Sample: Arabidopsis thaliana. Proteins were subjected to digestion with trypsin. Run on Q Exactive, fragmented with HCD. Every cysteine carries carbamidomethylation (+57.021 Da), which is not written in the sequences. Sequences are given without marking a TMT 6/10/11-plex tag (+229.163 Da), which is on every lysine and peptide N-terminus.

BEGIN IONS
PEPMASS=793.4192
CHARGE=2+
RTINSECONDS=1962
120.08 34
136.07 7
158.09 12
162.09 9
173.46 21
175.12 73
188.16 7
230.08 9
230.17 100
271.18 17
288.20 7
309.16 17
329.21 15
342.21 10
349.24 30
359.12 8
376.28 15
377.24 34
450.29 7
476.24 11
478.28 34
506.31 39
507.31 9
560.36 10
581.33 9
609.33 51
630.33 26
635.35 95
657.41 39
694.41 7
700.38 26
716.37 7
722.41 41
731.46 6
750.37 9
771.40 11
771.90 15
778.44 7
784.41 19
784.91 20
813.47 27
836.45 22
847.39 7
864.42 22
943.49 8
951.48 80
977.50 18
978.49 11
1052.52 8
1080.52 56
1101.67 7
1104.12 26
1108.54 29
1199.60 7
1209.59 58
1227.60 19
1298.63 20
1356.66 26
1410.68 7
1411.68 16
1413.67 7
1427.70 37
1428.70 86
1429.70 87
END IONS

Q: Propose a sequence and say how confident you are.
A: FTMINDEFALR
Estimated confidence: 99%
Next best: -

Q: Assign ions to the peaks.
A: 120.08 (imm(F)), 158.09 (y1-17), 175.12 (y1), 230.08 (internal-ND), 230.17 (cleaved tag), 271.18 (y2-17), 288.20 (y2), 342.21 (y3-17), 349.24 (a1), 359.12 (internal-NDE), 377.24 (b1), 450.29 (a2), 478.28 (b2), 506.31 (y4), 581.33 (a3), 609.33 (b3), 635.35 (y5), 694.41 (a4), 722.41 (b4), 750.37 (y6), 784.41 (parent-18^2), 784.91 (parent-17^2), 836.45 (b5), 847.39 (y7-17), 864.42 (y7), 951.48 (b6), 977.50 (y8), 1052.52 (a7), 1080.52 (b7), 1108.54 (y9), 1199.60 (a8), 1209.59 (y10), 1227.60 (b8), 1298.63 (b9)
Looks chimeric with: GLANDLPLELTGTPVPPSK, charge 3, m/z 793.13; its peaks: 376.28 (y1), 560.36 (y3), 657.41 (y4), 700.38 (b5), 813.47 (b6)